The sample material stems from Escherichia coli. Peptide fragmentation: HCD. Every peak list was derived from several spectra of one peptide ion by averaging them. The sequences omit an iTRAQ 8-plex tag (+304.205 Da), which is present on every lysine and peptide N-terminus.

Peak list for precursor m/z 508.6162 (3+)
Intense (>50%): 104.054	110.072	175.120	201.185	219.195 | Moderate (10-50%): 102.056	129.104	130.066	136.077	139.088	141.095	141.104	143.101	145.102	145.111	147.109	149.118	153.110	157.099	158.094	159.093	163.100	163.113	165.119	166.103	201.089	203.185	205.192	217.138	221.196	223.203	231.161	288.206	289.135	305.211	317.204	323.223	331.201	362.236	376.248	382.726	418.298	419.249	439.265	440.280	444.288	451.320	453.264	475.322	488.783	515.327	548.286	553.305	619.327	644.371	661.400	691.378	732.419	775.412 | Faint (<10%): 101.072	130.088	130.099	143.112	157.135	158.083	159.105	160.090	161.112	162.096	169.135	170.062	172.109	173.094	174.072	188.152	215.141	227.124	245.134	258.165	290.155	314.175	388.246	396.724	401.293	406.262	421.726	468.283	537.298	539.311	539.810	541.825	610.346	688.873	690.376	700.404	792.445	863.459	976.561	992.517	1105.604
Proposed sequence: RAEMLAELMR [secure]
Chemical formula: C57[13C]7H114N19[15N]O18S2; Explained intensity: 34%; Bond coverage: 8 of 9; Protein match: UDP-N-acetylmuramate--L-alanine ligase (murC, P17952); Species: Escherichia coli
Fragment assignments:
ion	m/z
y1	175.120
y3	419.249
y4	548.286
y5	619.327
y6	732.419
y7	863.459
y8	992.517
b1++	231.161
b3	661.400
b3++	331.201
b4	792.445
b4++	396.724
b5++	453.264
b6	976.561
b6++	488.783
b7	1105.604
b7++	553.305
y1-NH3	158.094
y2-NH3	289.135
b2-NH3	515.327
b2-NH3++	258.165
b3-NH3	644.371
b4-NH3	775.412
int. LAE	314.175
imm(E)	102.056
imm(M)	104.054
tag ion	305.211